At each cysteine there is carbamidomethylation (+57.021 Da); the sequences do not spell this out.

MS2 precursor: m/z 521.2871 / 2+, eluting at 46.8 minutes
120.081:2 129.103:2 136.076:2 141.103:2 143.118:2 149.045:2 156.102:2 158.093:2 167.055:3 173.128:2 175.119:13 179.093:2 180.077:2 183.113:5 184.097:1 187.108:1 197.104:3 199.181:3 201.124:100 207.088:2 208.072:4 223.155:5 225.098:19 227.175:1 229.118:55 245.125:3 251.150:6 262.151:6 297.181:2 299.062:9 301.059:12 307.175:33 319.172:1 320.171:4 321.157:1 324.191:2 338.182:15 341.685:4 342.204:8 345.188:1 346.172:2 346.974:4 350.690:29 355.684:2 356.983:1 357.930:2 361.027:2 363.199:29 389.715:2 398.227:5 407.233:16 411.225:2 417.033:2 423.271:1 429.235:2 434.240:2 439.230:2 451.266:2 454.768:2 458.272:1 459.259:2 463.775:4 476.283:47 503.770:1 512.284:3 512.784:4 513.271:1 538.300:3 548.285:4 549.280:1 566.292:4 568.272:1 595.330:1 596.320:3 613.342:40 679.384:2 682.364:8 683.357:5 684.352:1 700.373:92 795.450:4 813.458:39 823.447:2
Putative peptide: DLLSHITSR, 99%
Formula: C44H76N14O15 | Bonds covered: 8 of 8 | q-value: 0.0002 | Protein match: Uncharacterized HTH-type transcriptional regulator Rv2282c (Rv2282c, P9WMF3) | Precursor neutral mass: 1040.560 Da | Residues whose order the peaks leave open: none
Fragment assignments: 201.124 a2 | 700.373 y6 | 229.118 b2 | 476.283 y4 | 613.342 y5 | 813.458 y7 | 307.175 y5^2 | 363.199 y3 | 350.690 y6^2 | 225.098 int(SH) | 407.233 y7^2 | 338.182 int(LSH) | 175.119 y1 | 342.204 b3 | 682.364 y6-H2O | 251.150 int(HI) | 262.151 y2 | 398.227 y7-H2O^2 | 223.155 int(HI-CO) | 683.357 y6-H2O iso1 | 463.775 y8^2 | 548.285 b5-H2O | 341.685 y6-H2O^2 | 795.450 y7-H2O | 320.171 int(LSH-H2O) | 566.292 b5 | 538.300 a5 | 197.104 int(SH-CO) | 245.125 y2-NH3 | 199.181 int(LL-CO) | 596.320 y5-NH3 | 512.284 precursor-H2O^2 | 439.230 int(SHIT) | 459.259 y4-NH3 | 679.384 b6 | 451.266 int(LLSH) | 429.235 b4 | 207.088 int(SH-H2O) | 158.093 y1-NH3 | 411.225 b4-H2O | 346.172 y3-NH3 | 324.191 b3-H2O | 454.768 y8-H2O^2 | 458.272 y4-H2O | 595.330 y5-H2O | 684.352 y6-H2O iso2 | 227.175 int(LL) | 345.188 y3-H2O | 549.280 b5-H2O iso1

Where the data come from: In terms of species, the sample is from Mycobacterium tuberculosis TBR27. The sample: material: inner membrane domain fraction; medium: Middlebrook 7H9 with OADC. Proteolysis was carried out with trypsin. Which instrument? Q Exactive.